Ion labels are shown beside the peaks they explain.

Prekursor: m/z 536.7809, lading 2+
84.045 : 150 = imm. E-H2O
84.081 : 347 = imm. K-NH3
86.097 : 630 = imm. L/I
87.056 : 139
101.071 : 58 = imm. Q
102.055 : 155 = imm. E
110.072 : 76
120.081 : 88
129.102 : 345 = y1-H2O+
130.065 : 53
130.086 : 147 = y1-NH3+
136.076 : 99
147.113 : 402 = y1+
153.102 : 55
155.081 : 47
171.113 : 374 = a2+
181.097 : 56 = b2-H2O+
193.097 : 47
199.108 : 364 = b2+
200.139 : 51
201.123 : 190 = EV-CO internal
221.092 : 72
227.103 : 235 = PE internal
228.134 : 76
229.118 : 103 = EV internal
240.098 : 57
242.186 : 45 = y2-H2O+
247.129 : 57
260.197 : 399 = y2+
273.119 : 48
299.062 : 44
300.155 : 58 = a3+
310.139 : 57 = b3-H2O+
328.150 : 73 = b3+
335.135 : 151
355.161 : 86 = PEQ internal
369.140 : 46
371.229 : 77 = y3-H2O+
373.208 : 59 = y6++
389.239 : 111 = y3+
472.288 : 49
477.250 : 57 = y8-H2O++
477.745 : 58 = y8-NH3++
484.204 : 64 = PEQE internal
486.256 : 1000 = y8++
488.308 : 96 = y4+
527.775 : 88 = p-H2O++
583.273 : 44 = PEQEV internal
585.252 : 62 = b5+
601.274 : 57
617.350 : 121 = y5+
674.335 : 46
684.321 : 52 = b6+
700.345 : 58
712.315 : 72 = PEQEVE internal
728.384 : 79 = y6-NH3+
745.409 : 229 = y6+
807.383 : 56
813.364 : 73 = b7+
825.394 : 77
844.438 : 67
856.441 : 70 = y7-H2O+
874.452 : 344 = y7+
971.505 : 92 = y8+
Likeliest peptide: TPEQEVELK - high, 99%
Calculated mass: 1071.5448 Da
Precursor error: +2.3 ppm
Matched intensity: 82%
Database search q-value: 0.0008

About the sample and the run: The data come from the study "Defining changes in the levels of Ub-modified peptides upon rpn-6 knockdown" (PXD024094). Taxon: Caenorhabditis elegans. For digestion, trypsin was used. Instrument: Q Exactive HF (fragmentation by HCD).